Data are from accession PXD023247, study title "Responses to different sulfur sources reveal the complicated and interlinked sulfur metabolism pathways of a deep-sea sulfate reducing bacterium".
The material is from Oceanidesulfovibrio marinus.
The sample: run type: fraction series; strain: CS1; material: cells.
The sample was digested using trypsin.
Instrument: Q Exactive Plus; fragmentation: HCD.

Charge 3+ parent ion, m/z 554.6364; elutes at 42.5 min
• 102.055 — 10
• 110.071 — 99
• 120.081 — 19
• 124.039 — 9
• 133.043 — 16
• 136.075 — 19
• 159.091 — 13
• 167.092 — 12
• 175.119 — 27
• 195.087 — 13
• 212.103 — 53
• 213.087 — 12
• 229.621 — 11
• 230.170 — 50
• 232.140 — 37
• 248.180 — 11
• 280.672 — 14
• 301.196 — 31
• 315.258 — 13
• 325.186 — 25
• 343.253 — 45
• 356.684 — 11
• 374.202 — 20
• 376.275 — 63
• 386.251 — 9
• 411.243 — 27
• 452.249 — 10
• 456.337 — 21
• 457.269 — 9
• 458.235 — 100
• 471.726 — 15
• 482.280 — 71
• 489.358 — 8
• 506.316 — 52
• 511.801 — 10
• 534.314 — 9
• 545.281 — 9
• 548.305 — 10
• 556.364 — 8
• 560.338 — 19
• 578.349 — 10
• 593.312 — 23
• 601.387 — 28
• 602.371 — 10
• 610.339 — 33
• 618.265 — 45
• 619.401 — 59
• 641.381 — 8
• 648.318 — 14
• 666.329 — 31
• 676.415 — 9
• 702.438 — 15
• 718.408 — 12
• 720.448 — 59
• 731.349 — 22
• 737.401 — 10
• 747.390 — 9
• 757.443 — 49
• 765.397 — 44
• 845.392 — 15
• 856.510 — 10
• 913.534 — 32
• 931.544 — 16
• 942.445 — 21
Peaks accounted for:
m/z 175.119: y1+ +R
m/z 232.140: y2+ +G
m/z 458.235: y4+ +PE
m/z 229.621: y4++
m/z 618.265: y5+ +C(+57.02)
m/z 731.349: y6+ +L
m/z 845.392: y7+ +N
m/z 942.445: y8+ +P
m/z 471.726: y8++
m/z 343.253: b1+ +(+229.16)-L
m/z 506.316: b2+ +Y
m/z 619.401: b3+ +L
m/z 720.448: b4+ +T
m/z 931.544: b6+ +PN
m/z 601.387: b3-H2O+
m/z 702.438: b4-H2O+
m/z 913.534: b6-H2O+
m/z 315.258: a1+
m/z 325.186: internal PNL
m/z 102.055: Imm-E
m/z 133.043: Imm-C(cam)
m/z 136.075: Imm-Y
m/z 230.170: intact tag
Match: (+229.16)-LYLTPNLC(+57.02)PEGR (0.99)
Modifications: a TMT 6/10/11-plex tag on the N-terminus and carbamidomethylation on C8 | Chemical formula: C71[13C]4H121N18[15N]O21S | Matched intensity: 46% | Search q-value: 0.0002 | Taxon: Oceanidesulfovibrio marinus | Stretches of unproven order: P9-E10